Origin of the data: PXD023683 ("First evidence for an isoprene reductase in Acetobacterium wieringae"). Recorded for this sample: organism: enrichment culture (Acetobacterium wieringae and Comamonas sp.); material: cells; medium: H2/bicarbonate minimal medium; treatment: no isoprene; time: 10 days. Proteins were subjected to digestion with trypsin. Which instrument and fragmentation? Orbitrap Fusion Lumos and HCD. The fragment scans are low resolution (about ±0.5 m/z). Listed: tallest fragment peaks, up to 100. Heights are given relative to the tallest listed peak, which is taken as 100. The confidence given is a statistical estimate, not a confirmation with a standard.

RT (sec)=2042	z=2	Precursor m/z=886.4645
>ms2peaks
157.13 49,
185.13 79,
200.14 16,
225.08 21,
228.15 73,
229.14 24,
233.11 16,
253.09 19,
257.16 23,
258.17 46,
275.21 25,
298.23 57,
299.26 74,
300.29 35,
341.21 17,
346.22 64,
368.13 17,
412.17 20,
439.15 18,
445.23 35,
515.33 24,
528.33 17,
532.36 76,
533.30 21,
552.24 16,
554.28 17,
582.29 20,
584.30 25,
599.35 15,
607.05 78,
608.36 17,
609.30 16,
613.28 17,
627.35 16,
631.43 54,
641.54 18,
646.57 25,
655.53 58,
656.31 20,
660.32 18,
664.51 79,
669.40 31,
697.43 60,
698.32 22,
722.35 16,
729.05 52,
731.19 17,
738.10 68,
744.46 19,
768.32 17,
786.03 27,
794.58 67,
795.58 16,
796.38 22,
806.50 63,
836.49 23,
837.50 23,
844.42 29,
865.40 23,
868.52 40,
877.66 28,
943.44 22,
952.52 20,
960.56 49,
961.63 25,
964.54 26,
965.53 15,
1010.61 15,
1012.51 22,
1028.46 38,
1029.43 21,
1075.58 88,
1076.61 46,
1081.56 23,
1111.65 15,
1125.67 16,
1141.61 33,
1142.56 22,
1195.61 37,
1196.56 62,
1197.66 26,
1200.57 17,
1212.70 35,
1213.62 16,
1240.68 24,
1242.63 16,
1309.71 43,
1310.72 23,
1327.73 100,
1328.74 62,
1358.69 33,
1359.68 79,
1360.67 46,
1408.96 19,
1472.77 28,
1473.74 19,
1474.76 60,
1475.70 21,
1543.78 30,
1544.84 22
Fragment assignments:
ion	m/z
y2 +QK	275.21
y3 +A	346.22
y5 +SV	532.36
y6 +V	631.43
y7 +I	744.46
y9 +SE	960.56
y10 +D	1075.58
y11 +H	1212.70
y11^2	607.05
y12 +N(+0.98)	1327.73
y13 +F	1474.76
y13^2	738.10
y14^2 +L	794.58
b2 +AI	185.13
b3 +L	298.23
b6 +FN(+0.98)H	697.43
b9 +DSE	1028.46
b10 +I	1141.61
b11 +V	1240.68
y2-18	257.16
y5-17	515.33
b12-18	1309.71
a2	157.13
a6	669.40
y4 or b4	445.23
y12^2 or b12^2	664.51
prec-18^2	877.66
y5 M+1	533.30
b6 M+1	698.32
y9 M+1	961.63
b9 M+1	1029.43
y10 M+1	1076.61
b10 M+1	1142.56
y11 M+1	1213.62
b12-18 M+1	1310.72
y12 M+1	1328.74
y13 M+1	1475.70
Leading candidate: AILFN(+0.98)HDSEIVSVAQK
Probability correct: 95%
PTMs: deamidation on N5
Elemental formula: C79H126N20O26
Calculated monoisotopic mass: 1770.9152 Da
Mass error: -0.4 ppm
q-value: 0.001
Precursor neutral mass: 1770.914 Da
Residues whose order the peaks leave open: A1-I2, S8-E9, S12-V13, Q15-K16